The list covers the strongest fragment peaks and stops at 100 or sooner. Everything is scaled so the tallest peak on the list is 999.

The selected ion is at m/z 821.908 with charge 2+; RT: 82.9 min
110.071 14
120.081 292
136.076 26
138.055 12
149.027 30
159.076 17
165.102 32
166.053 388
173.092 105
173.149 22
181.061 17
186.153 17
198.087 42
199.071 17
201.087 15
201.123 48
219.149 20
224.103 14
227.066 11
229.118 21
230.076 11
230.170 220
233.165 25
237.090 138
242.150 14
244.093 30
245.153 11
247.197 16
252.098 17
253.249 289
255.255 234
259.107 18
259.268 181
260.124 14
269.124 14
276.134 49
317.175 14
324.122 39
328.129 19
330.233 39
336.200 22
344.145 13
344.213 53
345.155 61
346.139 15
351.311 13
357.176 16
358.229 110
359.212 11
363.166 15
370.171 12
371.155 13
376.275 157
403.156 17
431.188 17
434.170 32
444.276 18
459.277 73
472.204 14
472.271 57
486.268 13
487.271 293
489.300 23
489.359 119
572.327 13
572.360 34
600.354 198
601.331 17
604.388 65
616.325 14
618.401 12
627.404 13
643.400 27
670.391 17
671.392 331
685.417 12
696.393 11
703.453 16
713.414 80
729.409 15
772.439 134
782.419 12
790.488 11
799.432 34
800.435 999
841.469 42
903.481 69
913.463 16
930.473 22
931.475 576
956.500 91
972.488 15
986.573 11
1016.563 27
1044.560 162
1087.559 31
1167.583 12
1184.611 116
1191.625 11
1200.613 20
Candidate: (+229.16)-QELAEMIFQSAM(+15.99)
Chance of being right: 99%
Modifications: a TMT 6/10/11-plex tag on the N-terminus and oxidation on M12
Formula: C68[13C]4H116N15[15N]O23S2
Monoisotopic mass: 1641.7945 Da
Share of listed intensity explained: 64%
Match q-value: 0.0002
Protein match: Xylose isomerase (KIW84_040385, A0A9D4XA28)
Position in protein: 468-479
Observed mass: 1641.801 Da
Marked peaks:
120.081	immonium F
159.076	int. SA
166.053	y_1
173.092	y_2-64
201.087	int. AE
230.170	cleaved tag
237.090	y_2
260.124	y_3-64
276.134	int. FQ
324.122	y_3
330.233	a_1
345.155	int. FQS-18
358.229	b_1
363.166	int. FQS
434.170	y_4-18
459.277	a_2
487.271	b_2
572.360	a_3
600.354	b_3
643.400	a_4
671.392	b_4
772.439	a_5
782.419	b_5-18
800.435	b_5
903.481	a_6
913.463	b_6-18
931.475	b_6
1016.563	a_7
1044.560	b_7
1191.625	b_8

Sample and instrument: Derived from Lathyrus oleraceus subsp. oleraceus. Sample details: material: seed protein isolate. The digest was prepared with trypsin. The spectra were recorded on Q Exactive.